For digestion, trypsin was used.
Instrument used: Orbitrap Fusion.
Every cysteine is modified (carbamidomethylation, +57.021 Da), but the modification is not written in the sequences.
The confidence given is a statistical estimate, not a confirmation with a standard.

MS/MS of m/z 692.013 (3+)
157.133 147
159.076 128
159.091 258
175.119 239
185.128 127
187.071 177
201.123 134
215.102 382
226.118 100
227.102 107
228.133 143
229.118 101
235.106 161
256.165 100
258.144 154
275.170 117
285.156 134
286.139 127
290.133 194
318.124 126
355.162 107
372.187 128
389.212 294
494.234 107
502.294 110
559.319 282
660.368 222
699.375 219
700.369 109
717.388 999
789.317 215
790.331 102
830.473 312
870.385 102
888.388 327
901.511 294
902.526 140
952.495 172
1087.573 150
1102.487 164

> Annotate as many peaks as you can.
- 275.170: y2 +QK
- 389.212: y3 +N
- 502.294: y4 +L
- 559.319: y5 +G
- 660.368: y6 +T
- 717.388: y7 +G
- 830.473: y8 +L
- 901.511: y9 +A
- 1087.573: y11 +DA
- 318.124: b2 +WM
- 789.317: b7
- 888.388: b8 +V
- 1102.487: b10 +VD
- 258.144: y2-NH3
- 372.187: y3-NH3
- 699.375: y7-H2O
- 700.369: y7-NH3
- 870.385: b8-H2O
- 290.133: a2
- 157.133: internal-AL-CO
- 159.076: internal-GT
- 185.128: internal-AL
- 187.071: internal-AD
- 201.123: internal-DL-CO
- 215.102: internal-VD
- 228.133: internal-LN
- 229.118: internal-DL
- 256.165: internal-GVV
- 285.156: internal-GLN
- 286.139: internal-LDG
- 159.091: W immonium

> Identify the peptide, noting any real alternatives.
#1 WMADLDGVVDAALGTGLNQK [secure, 99%]